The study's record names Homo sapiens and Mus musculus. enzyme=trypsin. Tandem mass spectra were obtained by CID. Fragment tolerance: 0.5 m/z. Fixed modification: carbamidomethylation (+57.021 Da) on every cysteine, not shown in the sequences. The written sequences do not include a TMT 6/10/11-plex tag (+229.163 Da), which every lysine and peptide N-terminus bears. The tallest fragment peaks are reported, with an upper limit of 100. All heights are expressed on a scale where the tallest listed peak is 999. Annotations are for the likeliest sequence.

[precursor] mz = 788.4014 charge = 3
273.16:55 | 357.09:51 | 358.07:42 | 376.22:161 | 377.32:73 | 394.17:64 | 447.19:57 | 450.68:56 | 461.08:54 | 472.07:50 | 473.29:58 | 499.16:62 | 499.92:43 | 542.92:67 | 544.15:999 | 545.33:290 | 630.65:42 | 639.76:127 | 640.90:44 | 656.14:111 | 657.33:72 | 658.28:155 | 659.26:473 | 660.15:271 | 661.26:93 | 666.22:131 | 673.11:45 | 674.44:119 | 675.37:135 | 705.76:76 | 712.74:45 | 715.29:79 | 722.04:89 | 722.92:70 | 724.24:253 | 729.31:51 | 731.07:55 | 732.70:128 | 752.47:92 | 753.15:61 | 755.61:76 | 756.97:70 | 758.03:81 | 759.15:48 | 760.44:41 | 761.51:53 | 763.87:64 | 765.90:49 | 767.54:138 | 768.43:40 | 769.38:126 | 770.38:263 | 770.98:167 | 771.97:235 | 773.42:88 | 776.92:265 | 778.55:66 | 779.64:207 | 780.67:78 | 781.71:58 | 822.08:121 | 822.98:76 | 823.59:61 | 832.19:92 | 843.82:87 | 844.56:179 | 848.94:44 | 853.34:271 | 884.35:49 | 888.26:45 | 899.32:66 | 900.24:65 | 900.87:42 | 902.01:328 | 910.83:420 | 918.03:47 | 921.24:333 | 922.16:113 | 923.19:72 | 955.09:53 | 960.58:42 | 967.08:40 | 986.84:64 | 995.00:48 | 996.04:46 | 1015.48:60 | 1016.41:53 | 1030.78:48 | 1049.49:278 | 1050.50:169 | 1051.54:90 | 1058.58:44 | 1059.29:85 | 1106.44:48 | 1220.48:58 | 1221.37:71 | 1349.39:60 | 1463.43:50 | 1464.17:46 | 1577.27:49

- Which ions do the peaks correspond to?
  y(3) 544.15
y(4) 659.26
b(15)^2 910.83
b(6) 921.24
y(3) iso1 545.33
b(7) 1049.49
b(14)^2 853.34
y(5)-NH3 770.38
b(7) iso1 1050.50
y(1) 376.22
b(4)-NH3 or y(11)^2 658.28
b(12)^2 732.70
b(10)^2 639.76
y(5)-H2O 769.38
b(5) 822.08
b(6) iso1 922.16
y(12)^2 722.04
b(14)-H2O^2 843.82
b(5) iso1 822.98
y(7) 1015.48
b(9) 1220.48
b(2) 473.29
y(2) 447.19
b(8) 1106.44

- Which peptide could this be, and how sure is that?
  {"ENSDFVQGNGADLQDPAK": "99%"}

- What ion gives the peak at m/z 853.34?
  That's b(14)^2 at m/z 853.34, in other words the first 14 residues (ENSDFVQGNGADLQ), charge 2+.